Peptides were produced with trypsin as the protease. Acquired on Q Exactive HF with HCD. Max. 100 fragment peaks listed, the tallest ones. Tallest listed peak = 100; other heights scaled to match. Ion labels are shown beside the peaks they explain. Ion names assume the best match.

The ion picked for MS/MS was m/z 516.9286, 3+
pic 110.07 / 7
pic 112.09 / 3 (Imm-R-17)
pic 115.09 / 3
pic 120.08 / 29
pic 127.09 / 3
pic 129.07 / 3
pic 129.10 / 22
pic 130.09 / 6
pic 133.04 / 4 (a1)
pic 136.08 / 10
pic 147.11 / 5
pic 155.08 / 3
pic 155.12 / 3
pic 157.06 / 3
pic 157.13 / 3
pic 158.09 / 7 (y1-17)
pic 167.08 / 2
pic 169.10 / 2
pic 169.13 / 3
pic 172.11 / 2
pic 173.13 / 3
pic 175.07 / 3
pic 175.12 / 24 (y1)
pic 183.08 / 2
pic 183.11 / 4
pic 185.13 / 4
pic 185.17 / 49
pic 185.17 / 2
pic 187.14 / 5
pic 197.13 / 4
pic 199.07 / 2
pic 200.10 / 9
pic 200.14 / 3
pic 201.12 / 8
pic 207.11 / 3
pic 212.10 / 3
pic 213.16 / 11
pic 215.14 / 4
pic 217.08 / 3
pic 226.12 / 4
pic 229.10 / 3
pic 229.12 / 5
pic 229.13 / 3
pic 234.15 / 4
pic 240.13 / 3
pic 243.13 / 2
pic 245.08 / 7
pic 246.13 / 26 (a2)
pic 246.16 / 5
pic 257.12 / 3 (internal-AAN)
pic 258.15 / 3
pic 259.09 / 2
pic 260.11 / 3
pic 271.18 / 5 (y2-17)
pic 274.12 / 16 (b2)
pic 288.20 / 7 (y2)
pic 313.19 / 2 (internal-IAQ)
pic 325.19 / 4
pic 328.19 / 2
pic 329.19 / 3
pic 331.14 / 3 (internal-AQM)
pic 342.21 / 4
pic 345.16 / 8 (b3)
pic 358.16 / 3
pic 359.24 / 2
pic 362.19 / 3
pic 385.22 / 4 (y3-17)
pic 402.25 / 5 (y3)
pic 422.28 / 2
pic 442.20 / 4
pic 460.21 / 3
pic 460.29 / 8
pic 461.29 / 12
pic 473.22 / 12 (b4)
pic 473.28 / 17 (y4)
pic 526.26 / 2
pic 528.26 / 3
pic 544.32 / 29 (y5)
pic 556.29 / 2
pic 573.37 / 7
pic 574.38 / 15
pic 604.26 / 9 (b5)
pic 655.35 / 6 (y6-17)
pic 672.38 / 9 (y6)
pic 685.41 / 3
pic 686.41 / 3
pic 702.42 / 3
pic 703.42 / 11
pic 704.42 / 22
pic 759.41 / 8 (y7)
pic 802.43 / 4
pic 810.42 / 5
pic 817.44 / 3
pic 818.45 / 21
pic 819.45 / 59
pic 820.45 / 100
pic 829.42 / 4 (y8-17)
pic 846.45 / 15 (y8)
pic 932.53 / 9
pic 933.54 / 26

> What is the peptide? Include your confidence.
C[Carbamidomethyl]IAQMVSSQAANIR
Est. probability: 99%

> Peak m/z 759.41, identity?
mz=759.41; ion=y7; description=the last 7 residues (SQAANIR), charge 1+

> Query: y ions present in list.
y1, y2, y3, y4, y5, y6, y7 and y8.